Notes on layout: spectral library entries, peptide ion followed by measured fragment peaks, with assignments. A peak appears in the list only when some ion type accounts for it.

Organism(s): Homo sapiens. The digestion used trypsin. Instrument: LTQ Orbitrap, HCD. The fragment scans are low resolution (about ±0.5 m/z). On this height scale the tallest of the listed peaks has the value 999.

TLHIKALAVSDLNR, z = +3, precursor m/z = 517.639
215.10 | 153 (b2); 272.11 | 135 (y2-NH3); 289.17 | 194 (y2); 352.16 | 326 (b3); 389.25 | 150 (b7²⁺); 402.22 | 487 (y3); 403.21 | 126 (y3+i); 465.25 | 203 (b4); 587.26 | 108 (y5-NH3); 604.29 | 999 (y5);
605.29 | 311 (y5+i); 646.37 | 180 (b6-H2O); 664.38 | 111 (b6); 685.32 | 120 (y6-H2O); 703.35 | 519 (y6); 704.42 | 197 (y6+i); 774.37 | 218 (y7); 887.47 | 109 (y8); 1086.61 | 119 (y10); 1087.61 | 103 (y10+i)
Assignment confidence: near certain, 99%

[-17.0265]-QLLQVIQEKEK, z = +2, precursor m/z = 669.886
225.10 | 150 (b2); 258.11 | 350 (y2-H2O); 276.11 | 136 (y2); 310.19 | 159 (a3); 338.19 | 450 (b3); 386.20 | 116 (y3-H2O); 404.25 | 202 (y3); 438.22 | 109 (a4); 466.25 | 451 (b4); 467.23 | 105 (b4+i);
533.32 | 337 (y4); 565.29 | 197 (b5); 643.33 | 140 (y5-H2O); 644.34 | 225 (y5-NH3); 661.32 | 543 (y5); 774.44 | 999 (y6); 775.48 | 281 (y6+i); 873.52 | 694 (y7); 874.46 | 279 (y7+i); 984.57 | 355 (y8-NH3);
985.57 | 131 (y8-NH3+i); 1001.51 | 273 (y8); 1002.51 | 126 (y8+i)
Assignment confidence: near certain, 99%

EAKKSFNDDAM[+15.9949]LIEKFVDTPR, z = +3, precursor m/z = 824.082
272.17 | 278 (y2); 329.17 | 332 (b3); 373.26 | 663 (y3); 374.27 | 212 (y3+i); 439.28 | 159 (b4-H2O); 457.24 | 133 (b4); 471.24 | 86 (y4-NH3); 488.23 | 303 (y4); 554.25 | 97 (b10²⁺); 587.32 | 364 (y5);
627.30 | 97 (b11²⁺); 716.39 | 81 (y6-H2O); 734.42 | 585 (y6); 735.41 | 279 (y6+i); 805.36 | 80 (b7 or b14²⁺); 818.32 | 148 (prec-H2O³⁺); 862.45 | 490 (y7); 863.50 | 225 (y7+i); 991.52 | 999 (y8); 992.15 | 136 (b17²⁺);
1007.39 | 95 (y17²⁺ or a9); 1104.56 | 408 (y9); 1105.56 | 295 (y9+i); 1217.69 | 248 (y10); 1218.61 | 196 (y10+i)
Assignment confidence: near certain, 99%

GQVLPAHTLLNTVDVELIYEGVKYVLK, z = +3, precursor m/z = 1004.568
260.19 | 221 (y2); 285.12 | 999 (b3); 342.18 | 495 (y3-NH3); 398.20 | 359 (b4); 504.31 | 335 (y4-H2O); 522.28 | 201 (y4); 633.39 | 221 (y5-NH3); 650.43 | 325 (y5); 730.45 | 187 (b14²⁺); 806.59 | 437 (y7);
807.57 | 190 (y7+i); 844.45 | 255 (b16²⁺); 917.48 | 207 (b9); 935.53 | 312 (y8); 1030.60 | 248 (b10); 1098.59 | 724 (y9); 1099.57 | 532 (y9+i); 1144.52 | 274 (b11); 1145.61 | 190 (b11+i); 1211.71 | 341 (y10);
1324.75 | 278 (y11); 1459.74 | 277 (b14)
Assignment confidence: near certain, 99%